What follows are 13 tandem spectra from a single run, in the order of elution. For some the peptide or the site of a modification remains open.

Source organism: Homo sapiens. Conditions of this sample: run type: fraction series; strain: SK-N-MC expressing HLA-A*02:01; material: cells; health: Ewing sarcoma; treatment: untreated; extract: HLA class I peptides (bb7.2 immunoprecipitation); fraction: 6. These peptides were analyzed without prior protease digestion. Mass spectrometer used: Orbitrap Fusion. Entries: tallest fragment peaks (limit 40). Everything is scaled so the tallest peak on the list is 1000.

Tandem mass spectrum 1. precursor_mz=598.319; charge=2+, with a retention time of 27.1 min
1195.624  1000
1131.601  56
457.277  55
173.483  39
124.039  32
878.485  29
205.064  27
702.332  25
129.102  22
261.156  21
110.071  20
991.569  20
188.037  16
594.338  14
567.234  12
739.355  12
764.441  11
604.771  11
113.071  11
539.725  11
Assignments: [(261.156, "y(2) +NK"), (457.277, "y(4) +PV"), (594.338, "y(5) +H"), (764.441, "y(7) +GL"), (878.485, "y(8) +N"), (991.569, "y(9) +I"), (205.064, "b(2) +GM[Oxidation]"), (739.355, "b(7)"), (129.102, "y(1)-H2O"), (1195.624, "precursor"), (110.071, "immonium H")]
Sequence: GM[Oxidation]INGLHPVNK
Conf.: 90%

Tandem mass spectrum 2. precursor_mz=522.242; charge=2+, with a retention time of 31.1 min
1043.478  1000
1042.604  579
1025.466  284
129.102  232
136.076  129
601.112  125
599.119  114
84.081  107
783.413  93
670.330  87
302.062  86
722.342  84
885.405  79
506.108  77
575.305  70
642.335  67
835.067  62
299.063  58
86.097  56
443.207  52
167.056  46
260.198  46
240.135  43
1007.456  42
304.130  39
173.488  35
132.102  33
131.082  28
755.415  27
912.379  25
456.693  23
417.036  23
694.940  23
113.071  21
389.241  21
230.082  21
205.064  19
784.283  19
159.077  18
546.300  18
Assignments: [(132.102, "y(1) +L"), (260.198, "y(2) +K"), (389.241, "y(3) +E"), (575.305, "y(5) +GE"), (722.342, "y(6) +M[Oxidation]"), (885.405, "y(7) +Y"), (443.207, "y(7)++"), (159.077, "b(2) +GT"), (784.283, "b(7)"), (912.379, "b(8) +K"), (456.693, "b(8)++"), (304.130, "b(3)-H2O"), (131.082, "a(2)"), (1043.478, "precursor"), (84.081, "immonium K-NH3"), (86.097, "immonium L/I"), (136.076, "immonium Y")]
Sequence: GTYM[Oxidation]GEEKL
Conf.: 99%

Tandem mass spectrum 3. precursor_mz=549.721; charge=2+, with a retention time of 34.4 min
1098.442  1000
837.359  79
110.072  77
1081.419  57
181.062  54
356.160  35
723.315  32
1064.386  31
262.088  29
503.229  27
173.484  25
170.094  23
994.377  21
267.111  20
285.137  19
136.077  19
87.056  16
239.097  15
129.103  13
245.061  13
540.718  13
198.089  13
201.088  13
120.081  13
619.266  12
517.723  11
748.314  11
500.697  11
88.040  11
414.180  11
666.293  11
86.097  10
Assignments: [(356.160, "y(3) +HEA"), (503.229, "y(4) +F"), (666.293, "y(5) +Y"), (723.315, "y(6) +G"), (837.359, "y(7) +N"), (262.088, "b(2) +NM[Oxidation]"), (201.088, "y(2)-H2O"), (198.089, "b(2)-CH4SO"), (245.061, "b(2)-NH3"), (87.056, "a(1)"), (517.723, "precursor-CH4SO++"), (540.718, "precursor-H2O++"), (1098.442, "precursor"), (414.180, "int(FHE)"), (110.072, "immonium H"), (120.081, "immonium F"), (136.077, "immonium Y")]
Sequence: NM[Oxidation]NGYFHEA
Conf.: 99%

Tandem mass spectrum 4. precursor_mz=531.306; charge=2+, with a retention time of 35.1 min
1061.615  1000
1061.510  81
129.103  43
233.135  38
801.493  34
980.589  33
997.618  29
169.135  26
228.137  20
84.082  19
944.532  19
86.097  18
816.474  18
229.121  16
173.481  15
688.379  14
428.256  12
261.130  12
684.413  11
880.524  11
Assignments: [(801.493, "y(7)"), (261.130, "b(2) +M[Oxidation]L"), (688.379, "b(6)"), (816.474, "b(7) +K"), (944.532, "b(8) +Q"), (228.137, "y(2)-H2O"), (229.121, "y(2)-NH3"), (233.135, "a(2)"), (1061.615, "precursor"), (84.082, "immonium K-NH3"), (86.097, "immonium L/I")]
Sequence: M[Oxidation]LGEKLKQV
Conf.: 90%

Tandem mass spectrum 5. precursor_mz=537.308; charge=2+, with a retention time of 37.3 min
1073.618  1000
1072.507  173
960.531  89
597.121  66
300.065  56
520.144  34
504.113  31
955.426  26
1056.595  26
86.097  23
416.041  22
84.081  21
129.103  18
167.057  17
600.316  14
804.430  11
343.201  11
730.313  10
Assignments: none
Sequence: not identified

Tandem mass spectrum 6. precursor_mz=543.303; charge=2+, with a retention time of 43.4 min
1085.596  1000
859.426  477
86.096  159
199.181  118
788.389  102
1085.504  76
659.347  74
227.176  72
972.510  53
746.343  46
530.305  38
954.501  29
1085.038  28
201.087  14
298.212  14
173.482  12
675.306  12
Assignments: [(530.305, "y(4)"), (659.347, "y(5) +E"), (788.389, "y(6) +E"), (859.426, "y(7) +A"), (972.510, "y(8) +L"), (227.176, "b(2) +LL"), (298.212, "b(3) +A"), (954.501, "b(8)"), (199.181, "a(2)"), (1085.596, "precursor"), (201.087, "int(AE)"), (86.096, "immonium L/I")]
Sequence: LLAEENQRL
Conf.: 98%

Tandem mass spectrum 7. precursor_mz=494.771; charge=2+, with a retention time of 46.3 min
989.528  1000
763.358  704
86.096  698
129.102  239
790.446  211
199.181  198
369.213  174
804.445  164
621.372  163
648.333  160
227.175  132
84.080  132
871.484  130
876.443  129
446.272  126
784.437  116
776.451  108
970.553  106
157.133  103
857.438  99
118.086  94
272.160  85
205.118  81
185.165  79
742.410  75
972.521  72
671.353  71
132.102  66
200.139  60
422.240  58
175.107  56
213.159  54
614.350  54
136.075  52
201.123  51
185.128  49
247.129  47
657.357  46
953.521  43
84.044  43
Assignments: [(132.102, "y(1) +L"), (247.129, "y(2) +D"), (614.350, "b(6)"), (742.410, "b(7) +Q"), (857.438, "b(8) +D"), (84.044, "immonium E-H2O"), (84.080, "immonium K-NH3"), (86.096, "immonium L/I")]
Sequence: KLGESVQDL
Conf.: 80%
Other candidates: other (20%)

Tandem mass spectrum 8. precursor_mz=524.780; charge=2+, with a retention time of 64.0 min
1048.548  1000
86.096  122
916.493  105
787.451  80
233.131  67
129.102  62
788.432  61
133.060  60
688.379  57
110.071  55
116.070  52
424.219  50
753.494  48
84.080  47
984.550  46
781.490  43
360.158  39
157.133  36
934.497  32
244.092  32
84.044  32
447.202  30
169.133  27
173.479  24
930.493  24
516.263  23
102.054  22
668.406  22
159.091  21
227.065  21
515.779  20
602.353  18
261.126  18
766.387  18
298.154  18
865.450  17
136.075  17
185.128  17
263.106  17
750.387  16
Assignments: [(133.060, "y(1) +N"), (602.353, "y(5)"), (788.432, "y(6) +W"), (261.126, "b(2) +M[Oxidation]L"), (447.202, "b(3) +W"), (688.379, "b(5) +KL"), (787.451, "b(6) +V"), (916.493, "b(7) +E"), (244.092, "y(2)-H2O"), (233.131, "a(2)"), (515.779, "precursor-H2O++"), (516.263, "precursor-NH3++"), (1048.548, "precursor"), (84.044, "immonium E-H2O"), (84.080, "immonium K-NH3"), (86.096, "immonium L/I"), (102.054, "immonium E"), (159.091, "immonium W")]
Sequence: M[Oxidation]LWKLVEN
Conf.: 99%

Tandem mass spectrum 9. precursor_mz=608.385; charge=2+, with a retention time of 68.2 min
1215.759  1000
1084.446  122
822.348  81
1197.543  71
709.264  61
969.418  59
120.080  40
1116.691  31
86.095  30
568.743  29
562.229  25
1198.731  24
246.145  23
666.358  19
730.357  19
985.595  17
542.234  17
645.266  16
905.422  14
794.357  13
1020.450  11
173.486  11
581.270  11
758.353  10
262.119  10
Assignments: [(985.595, "b(8)"), (1215.759, "precursor"), (86.095, "immonium L/I")]
Sequence: RLYTVVPRLV
Conf.: 60%
Other candidates: other (40%)

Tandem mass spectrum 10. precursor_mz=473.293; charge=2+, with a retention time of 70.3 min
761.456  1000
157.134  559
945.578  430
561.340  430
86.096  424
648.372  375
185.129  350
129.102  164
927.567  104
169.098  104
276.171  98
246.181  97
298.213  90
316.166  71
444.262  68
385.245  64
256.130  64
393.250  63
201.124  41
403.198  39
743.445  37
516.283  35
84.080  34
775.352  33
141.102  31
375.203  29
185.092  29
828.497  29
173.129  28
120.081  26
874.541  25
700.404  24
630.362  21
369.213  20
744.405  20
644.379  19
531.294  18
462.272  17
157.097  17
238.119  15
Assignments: [(246.181, "y(2) +KV"), (393.250, "y(3) +F"), (561.340, "y(5) +PA"), (648.372, "y(6) +S"), (761.456, "y(7) +L"), (874.541, "y(8) +I"), (185.129, "b(2) +AI"), (298.213, "b(3) +L"), (385.245, "b(4) +S"), (700.404, "b(7) +PAF"), (828.497, "b(8) +K"), (630.362, "y(6)-H2O"), (743.445, "y(7)-H2O"), (157.134, "a(2)"), (945.578, "precursor"), (141.102, "int(PA-CO)"), (157.097, "int(SP-CO)"), (169.098, "int(PA)"), (173.129, "int(LS-CO)"), (185.092, "int(SP)"), (201.124, "int(LS)"), (238.119, "int(SPA-H2O)"), (256.130, "int(SPA)"), (276.171, "int(FK)"), (316.166, "int(PAF)"), (369.213, "int(LSPA)"), (403.198, "int(SPAF)"), (444.262, "int(PAFK)"), (84.080, "immonium K-NH3"), (86.096, "immonium L/I"), (120.081, "immonium F")]
Sequence: AILSPAFKV
Conf.: 99%

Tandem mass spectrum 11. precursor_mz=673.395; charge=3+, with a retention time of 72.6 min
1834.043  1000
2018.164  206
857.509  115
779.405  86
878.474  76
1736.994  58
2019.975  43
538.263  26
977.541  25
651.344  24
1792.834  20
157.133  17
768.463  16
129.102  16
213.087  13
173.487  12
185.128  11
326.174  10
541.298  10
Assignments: [(857.509, "y(8)"), (1736.994, "y(17)"), (1834.043, "y(18) +P"), (185.128, "b(2) +AL"), (651.344, "b(7)"), (157.133, "a(2)"), (2018.164, "precursor"), (213.087, "int(PD)"), (326.174, "int(PDL)"), (538.263, "int(PPGSQA)"), (541.298, "int(PDLSK)")]
Sequence: ALPPGSQALQVVPDLSKKVA
Conf.: 60%
Other candidates: other (40%)

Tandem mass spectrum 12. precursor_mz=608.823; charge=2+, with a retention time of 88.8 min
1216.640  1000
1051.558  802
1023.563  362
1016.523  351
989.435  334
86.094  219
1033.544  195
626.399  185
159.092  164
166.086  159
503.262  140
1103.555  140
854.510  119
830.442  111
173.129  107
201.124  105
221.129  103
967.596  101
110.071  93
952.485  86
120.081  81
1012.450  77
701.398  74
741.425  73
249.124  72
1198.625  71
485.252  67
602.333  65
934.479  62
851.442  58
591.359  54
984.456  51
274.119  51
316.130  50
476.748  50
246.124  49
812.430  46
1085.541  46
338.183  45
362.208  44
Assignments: [(166.086, "y(1) +F"), (503.262, "y(4) +HTV"), (602.333, "y(5) +V"), (701.398, "y(6) +V"), (830.442, "y(7) +E"), (1016.523, "y(8) +W"), (1103.555, "y(9) +S"), (201.124, "b(2) +IS"), (851.442, "b(7)"), (952.485, "b(8) +T"), (476.748, "b(8)++"), (1051.558, "b(9) +V"), (485.252, "y(4)-H2O"), (812.430, "y(7)-H2O"), (1085.541, "y(9)-H2O"), (934.479, "b(8)-H2O"), (1033.544, "b(9)-H2O"), (173.129, "a(2)"), (1023.563, "a(9)"), (1216.640, "precursor"), (246.124, "int(SW-CO)"), (274.119, "int(SW)"), (316.130, "int(WE)"), (338.183, "int(VHT)"), (110.071, "immonium H"), (120.081, "immonium F"), (159.092, "immonium W")]
Sequence: ISWEVVHTVF
Conf.: 99%

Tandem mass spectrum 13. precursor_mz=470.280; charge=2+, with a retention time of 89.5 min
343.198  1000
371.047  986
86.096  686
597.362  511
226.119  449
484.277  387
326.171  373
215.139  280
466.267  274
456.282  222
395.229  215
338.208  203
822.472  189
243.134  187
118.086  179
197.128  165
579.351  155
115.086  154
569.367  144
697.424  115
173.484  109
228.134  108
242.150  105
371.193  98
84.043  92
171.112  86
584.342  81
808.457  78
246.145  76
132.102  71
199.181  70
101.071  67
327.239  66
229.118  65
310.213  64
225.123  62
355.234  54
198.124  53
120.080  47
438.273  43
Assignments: [(118.086, "y(1) +V"), (246.145, "y(2) +Q"), (343.198, "y(3) +P"), (456.282, "y(4) +I"), (584.342, "y(6) +GA"), (697.424, "y(7) +L"), (243.134, "b(2) +EL"), (484.277, "b(5) +LGA"), (597.362, "b(6) +I"), (822.472, "b(8) +PQ"), (228.134, "y(2)-H2O"), (229.118, "y(2)-NH3"), (326.171, "y(3)-NH3"), (438.273, "y(4)-H2O"), (225.123, "b(2)-H2O"), (338.208, "b(3)-H2O"), (395.229, "b(4)-H2O"), (466.267, "b(5)-H2O"), (579.351, "b(6)-H2O"), (215.139, "a(2)"), (569.367, "a(6)"), (171.112, "int(LG)"), (198.124, "int(PQ-CO)"), (226.119, "int(PQ)"), (242.150, "int(LGA)"), (355.234, "int(LLGA)"), (84.043, "immonium E-H2O"), (86.096, "immonium L/I"), (101.071, "immonium Q")]
Sequence: ELLGAIPQV
Conf.: 99%